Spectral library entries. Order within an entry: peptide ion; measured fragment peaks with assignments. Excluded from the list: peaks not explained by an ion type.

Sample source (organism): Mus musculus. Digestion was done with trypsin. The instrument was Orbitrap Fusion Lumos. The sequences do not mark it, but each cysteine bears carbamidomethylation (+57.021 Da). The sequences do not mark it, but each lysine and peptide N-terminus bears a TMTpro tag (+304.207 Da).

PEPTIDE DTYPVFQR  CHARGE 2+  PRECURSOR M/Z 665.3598
112.087; 6% [imm R-NH3]
120.081; 35% [imm F]
136.075; 30% [imm Y]
157.108; 4% [y1-H2O]
158.092; 11% [y1-NH3]
175.119; 61% [y1]
286.150; 13% [y2-NH3]
303.177; 10% [y2]
305.214; 28% [cleaved tag]
344.197; 11% [internal PVF]
360.192; 3% [internal YPV]
392.247; 5% [a1]
420.241; 15% [b1]
433.219; 17% [y3-NH3]
450.246; 9% [y3]
472.254; 8% [internal PVFQ]
503.278; 5% [b2-H2O]
521.289; 19% [b2]
629.340; 30% [y5-NH3]
646.367; 21% [y5]
656.358; 11% [parent-H2O^2+]
684.352; 42% [b3]
781.404; 5% [b4]
792.404; 6% [y6-NH3]
809.431; 12% [y6]
852.473; 5% [a5]
880.471; 14% [b5]
910.477; 100% [y7]
Posterior probability: 99%

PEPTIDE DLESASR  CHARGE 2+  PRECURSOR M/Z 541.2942
112.087; 8% [imm R-NH3]
158.092; 21% [y1-NH3]
175.119; 55% [y1]
245.124; 17% [y2-NH3]
246.108; 4% [internal SAS]
262.150; 6% [y2]
266.126; 11% [y5-H2O^2+]
305.214; 40% [cleaved tag]
312.155; 5% [internal LES-H2O]
316.161; 5% [y3-NH3]
330.165; 6% [internal LES]
333.187; 6% [y3]
402.209; 4% [y4-H2O]
403.192; 5% [y4-NH3]
420.219; 48% [y4]
420.241; 32% [b1]
533.325; 13% [b2]
549.261; 5% [y5]
634.372; 4% [a3]
644.335; 9% [y6-H2O]
645.318; 4% [y6-NH3]
662.345; 100% [y6]
721.404; 4% [a4]
731.387; 10% [b4-H2O]
749.398; 16% [b4]
792.439; 3% [a5]
820.434; 5% [b5]
Posterior probability: 99%

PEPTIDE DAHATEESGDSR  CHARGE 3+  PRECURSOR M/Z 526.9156
110.071; 61% [imm H]
112.087; 4% [imm R-NH3]
158.092; 6% [y1-NH3]
173.091; 5% [internal AT]
175.119; 21% [y1]
181.108; 4% [internal AH-CO]
203.102; 4% [internal TE-CO]
209.103; 12% [internal AH]
231.097; 5% [internal TE]
245.124; 4% [y2-NH3]
262.150; 90% [y2]
305.214; 7% [cleaved tag]
350.190; 14% [b4^2+]
391.709; 18% [b5-H2O^2+]
420.241; 37% [b1]
434.198; 4% [y4]
463.283; 9% [a2]
465.236; 6% [b6^2+]
491.278; 100% [b2]
521.230; 16% [y5]
600.341; 57% [a3]
628.336; 81% [b3]
650.273; 22% [y6]
761.305; 5% [y7-H2O]
779.316; 17% [y7]
862.352; 5% [y8-H2O]
880.362; 50% [y8]
933.388; 5% [y9-H2O]
951.399; 35% [y9]
Posterior probability: 99%

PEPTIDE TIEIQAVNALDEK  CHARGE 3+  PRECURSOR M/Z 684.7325
143.117; 3% [internal AV-CO]
158.092; 3% [internal NA-CO]
171.112; 3% [internal AV]
172.108; 2% [internal QA-CO]
186.087; 4% [internal NA]
200.102; 3% [internal QA]
214.118; 4% [internal VN]
242.149; 8% [internal IQ]
243.133; 2% [internal IE]
285.155; 2% [internal AVN]
299.171; 4% [internal QAV]
305.214; 30% [cleaved tag]
356.192; 2% [internal AVNA]
406.261; 13% [b1]
451.319; 64% [y1]
519.345; 14% [b2]
562.350; 7% [y2-H2O]
580.361; 17% [y2]
648.387; 100% [b3]
677.377; 4% [y3-H2O]
695.388; 29% [y3]
761.471; 50% [b4]
808.472; 14% [y4]
879.506; 3% [y5]
889.528; 27% [b5]
960.566; 28% [b6]
993.550; 7% [y6]
1244.713; 7% [b9]
Posterior probability: 99%